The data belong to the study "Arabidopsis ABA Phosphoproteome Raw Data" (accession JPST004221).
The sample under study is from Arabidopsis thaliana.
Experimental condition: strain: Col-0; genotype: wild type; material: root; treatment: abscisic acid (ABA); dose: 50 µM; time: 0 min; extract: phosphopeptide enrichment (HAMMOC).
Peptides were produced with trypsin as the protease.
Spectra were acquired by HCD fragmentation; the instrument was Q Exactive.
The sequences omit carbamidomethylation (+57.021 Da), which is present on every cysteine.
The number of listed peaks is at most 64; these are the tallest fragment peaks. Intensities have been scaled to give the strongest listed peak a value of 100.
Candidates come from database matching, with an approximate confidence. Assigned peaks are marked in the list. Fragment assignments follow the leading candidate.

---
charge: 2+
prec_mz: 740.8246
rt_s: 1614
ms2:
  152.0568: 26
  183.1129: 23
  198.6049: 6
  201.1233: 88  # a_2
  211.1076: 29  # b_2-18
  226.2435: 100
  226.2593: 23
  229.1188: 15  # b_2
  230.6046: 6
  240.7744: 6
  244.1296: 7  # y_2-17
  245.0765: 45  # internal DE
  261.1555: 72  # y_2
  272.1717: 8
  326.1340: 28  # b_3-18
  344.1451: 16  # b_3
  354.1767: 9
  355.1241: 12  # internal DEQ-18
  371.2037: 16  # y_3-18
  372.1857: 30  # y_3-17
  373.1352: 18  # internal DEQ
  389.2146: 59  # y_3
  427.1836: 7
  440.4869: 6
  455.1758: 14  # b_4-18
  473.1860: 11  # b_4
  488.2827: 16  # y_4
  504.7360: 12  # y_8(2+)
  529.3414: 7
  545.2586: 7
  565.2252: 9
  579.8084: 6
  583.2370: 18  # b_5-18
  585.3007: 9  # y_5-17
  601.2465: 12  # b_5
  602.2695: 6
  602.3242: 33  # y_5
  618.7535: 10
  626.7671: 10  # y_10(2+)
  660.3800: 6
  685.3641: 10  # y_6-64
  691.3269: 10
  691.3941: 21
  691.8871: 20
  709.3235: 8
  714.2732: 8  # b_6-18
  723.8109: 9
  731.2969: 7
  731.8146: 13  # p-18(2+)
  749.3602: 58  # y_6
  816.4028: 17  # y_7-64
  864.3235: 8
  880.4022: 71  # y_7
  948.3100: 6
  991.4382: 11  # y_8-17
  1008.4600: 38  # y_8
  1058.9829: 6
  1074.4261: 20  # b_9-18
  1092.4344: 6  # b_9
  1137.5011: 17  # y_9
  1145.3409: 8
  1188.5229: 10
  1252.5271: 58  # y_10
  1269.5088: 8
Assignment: EVDEQMM[Oxidation]NVQNK
Certainty: 0.99
Other possibilities: none found
Mods: oxidation on M7
Error: +0.9 ppm
Bonds covered: 9 of 11
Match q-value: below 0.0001
Observed mass: 1479.635 Da
Stretches of unproven order: E1-V2, N11-K12